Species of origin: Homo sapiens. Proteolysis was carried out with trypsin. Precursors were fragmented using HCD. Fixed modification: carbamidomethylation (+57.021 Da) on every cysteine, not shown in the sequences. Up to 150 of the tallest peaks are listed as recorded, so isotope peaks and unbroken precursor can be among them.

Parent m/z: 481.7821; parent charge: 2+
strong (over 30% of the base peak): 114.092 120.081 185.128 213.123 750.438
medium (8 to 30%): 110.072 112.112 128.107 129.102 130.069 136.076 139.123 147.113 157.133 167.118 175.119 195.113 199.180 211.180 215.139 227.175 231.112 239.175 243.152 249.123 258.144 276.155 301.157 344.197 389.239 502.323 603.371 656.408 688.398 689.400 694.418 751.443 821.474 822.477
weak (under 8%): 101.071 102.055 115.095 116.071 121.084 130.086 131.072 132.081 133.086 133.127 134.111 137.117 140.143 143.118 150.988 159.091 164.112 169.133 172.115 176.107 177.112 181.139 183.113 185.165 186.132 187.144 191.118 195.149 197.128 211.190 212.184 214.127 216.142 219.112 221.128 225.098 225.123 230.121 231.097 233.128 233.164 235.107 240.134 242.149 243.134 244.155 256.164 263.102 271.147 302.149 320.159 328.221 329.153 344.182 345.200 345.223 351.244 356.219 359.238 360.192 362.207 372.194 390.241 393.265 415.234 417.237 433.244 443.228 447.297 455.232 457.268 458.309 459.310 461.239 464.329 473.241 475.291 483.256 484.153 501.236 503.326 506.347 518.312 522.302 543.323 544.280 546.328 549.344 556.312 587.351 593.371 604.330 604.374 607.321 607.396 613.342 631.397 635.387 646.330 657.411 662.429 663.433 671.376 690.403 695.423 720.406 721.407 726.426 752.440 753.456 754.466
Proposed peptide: [+42.0106]-VAFTLLEK 99%
Mods: acetylation on the N-terminus
Precursor error: +1.3 ppm
Backbone bonds with an ion: 7 of 7
Protein match: Synaptobrevin homolog YKT6 (YKT6, O15498)
Species: Homo sapiens
Neutral mass: 961.550 Da
Assigned peaks:
102.055 imm E
114.092 a1
115.095 a1 isotope
120.081 imm F
121.084 imm F isotope
129.102 y1-H2O
130.086 y1-NH3
147.113 y1
185.128 a2
186.132 a2 isotope
187.144 internal TL-CO
191.118 internal AF-CO
195.113 b2-H2O
197.128 internal TL-H2O
199.180 internal LL-CO
213.123 b2
214.127 b2 isotope
215.139 internal TL
216.142 internal TL isotope
219.112 internal AF
221.128 internal FT-CO
225.123 internal LE-H2O
227.175 internal LL
231.112 internal FT-H2O
243.134 internal LE
243.152 y4-NH3++
249.123 internal FT
258.144 y2-H2O
276.155 y2
302.149 internal AFT-H2O
320.159 internal AFT
328.221 internal TLL
344.197 internal FTL-H2O
345.200 internal FTL-H2O isotope
356.219 internal LLE
360.192 b3
362.207 internal FTL
389.239 y3
390.241 y3 isotope
433.244 a4
443.228 b4-H2O
457.268 internal TLLE
461.239 b4
475.291 internal FTLL
502.323 y4
503.326 y4 isotope
556.312 b5-H2O
603.371 y5
604.374 y5 isotope
750.438 y6
751.443 y6 isotope
752.440 y6 2nd isotope
821.474 y7
822.477 y7 isotope